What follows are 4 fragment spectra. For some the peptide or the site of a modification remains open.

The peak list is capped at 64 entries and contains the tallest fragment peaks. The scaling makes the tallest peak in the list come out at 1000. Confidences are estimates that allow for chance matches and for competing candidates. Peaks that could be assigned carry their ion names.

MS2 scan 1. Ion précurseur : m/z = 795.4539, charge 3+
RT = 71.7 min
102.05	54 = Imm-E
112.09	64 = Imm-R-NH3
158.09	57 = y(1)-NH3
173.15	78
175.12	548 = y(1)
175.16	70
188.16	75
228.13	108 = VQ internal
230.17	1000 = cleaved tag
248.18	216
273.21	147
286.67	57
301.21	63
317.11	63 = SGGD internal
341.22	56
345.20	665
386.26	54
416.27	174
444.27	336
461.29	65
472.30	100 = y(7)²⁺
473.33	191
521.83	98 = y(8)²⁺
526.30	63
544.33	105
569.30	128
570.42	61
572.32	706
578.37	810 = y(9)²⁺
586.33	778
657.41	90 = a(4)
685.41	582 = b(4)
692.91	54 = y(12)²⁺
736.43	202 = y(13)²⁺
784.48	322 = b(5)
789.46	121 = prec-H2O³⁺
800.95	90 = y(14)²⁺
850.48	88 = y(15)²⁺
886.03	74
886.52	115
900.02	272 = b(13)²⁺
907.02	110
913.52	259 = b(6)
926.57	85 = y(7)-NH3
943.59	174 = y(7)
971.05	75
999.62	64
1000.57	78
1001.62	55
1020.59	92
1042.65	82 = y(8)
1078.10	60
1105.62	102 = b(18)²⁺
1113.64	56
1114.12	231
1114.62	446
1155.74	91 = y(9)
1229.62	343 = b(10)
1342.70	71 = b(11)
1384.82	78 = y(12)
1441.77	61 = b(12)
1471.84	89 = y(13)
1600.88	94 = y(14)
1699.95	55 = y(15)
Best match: [+229.1629]-EVQVVESGGDLVK[+229.1629]PGGSLR
P(correct): 75%
Not ruled out: something unlisted (25%)
Measured neutral mass: 2383.340 Da

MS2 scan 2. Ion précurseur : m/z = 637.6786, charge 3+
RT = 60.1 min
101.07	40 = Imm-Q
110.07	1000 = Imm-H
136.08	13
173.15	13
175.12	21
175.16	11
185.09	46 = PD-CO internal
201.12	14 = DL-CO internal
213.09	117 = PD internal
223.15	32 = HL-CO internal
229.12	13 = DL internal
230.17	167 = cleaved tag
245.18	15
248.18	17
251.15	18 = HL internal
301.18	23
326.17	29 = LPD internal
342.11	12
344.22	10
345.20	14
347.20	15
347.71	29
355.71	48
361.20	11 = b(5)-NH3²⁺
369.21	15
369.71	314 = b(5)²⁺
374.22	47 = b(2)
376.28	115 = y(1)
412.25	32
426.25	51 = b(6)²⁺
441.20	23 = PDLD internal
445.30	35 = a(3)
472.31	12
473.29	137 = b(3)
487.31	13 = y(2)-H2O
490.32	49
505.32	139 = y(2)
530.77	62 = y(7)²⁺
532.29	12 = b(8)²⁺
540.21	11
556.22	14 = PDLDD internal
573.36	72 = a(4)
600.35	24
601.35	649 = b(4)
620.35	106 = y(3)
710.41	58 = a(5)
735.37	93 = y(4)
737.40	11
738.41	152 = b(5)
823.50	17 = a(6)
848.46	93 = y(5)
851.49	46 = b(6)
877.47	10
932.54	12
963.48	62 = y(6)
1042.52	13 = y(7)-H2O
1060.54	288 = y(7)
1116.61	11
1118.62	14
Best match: [+229.1629]-GSVQHLPDLDDEK[+229.1629]
P(correct): 75%
Not ruled out: something unlisted (25%)
Measured neutral mass: 1910.014 Da

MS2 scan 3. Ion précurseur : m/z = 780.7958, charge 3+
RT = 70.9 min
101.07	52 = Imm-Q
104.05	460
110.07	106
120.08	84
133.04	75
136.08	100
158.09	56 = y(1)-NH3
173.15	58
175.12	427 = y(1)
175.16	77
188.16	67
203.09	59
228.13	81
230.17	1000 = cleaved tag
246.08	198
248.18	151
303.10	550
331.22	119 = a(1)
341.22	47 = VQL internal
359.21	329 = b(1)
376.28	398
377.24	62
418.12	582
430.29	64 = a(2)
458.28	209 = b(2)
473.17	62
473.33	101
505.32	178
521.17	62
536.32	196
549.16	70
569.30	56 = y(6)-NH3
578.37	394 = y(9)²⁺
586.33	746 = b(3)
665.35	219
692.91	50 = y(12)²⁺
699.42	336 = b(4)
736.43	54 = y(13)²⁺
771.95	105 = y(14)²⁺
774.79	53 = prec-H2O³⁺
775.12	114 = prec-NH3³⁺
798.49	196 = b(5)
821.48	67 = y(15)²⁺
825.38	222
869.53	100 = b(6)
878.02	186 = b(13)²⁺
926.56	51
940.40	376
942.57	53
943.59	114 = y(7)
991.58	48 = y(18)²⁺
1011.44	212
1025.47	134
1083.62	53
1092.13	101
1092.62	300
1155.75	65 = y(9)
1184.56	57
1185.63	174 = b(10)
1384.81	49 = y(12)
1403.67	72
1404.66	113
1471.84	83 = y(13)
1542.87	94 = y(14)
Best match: [+229.1629]-EVQLVASGGDLVK[+229.1629]PGGSLR
P(correct): 75%
Not ruled out: something unlisted (25%)
Measured neutral mass: 2339.366 Da

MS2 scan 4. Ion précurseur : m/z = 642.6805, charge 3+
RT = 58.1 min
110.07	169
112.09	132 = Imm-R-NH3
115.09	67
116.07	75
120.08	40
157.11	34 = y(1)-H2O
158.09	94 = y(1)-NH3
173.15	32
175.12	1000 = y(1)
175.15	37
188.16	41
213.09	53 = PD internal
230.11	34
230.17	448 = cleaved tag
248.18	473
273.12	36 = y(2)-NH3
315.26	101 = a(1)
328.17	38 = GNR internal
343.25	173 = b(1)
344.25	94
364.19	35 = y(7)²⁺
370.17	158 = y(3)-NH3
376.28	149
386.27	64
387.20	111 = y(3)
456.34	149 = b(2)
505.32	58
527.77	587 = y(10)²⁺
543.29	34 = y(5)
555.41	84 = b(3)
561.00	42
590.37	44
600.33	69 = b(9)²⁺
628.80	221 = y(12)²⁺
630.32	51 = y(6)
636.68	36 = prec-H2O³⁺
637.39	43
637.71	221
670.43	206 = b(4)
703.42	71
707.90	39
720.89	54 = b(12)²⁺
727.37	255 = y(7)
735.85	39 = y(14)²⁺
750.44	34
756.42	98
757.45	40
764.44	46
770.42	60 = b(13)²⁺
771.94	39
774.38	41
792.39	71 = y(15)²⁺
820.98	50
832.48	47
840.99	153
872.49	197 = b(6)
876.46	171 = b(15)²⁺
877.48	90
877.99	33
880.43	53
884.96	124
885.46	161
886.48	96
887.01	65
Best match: [+229.1629]-LLVDSDGNRPSGVPDR
P(correct): 75%
Not ruled out: something unlisted (25%)
Measured neutral mass: 1925.020 Da

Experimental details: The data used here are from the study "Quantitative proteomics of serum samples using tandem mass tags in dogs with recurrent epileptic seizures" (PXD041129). Sample organism: Canis lupus. Recorded for this sample: material: serum. Proteolysis: trypsin. The instrument was Q Exactive.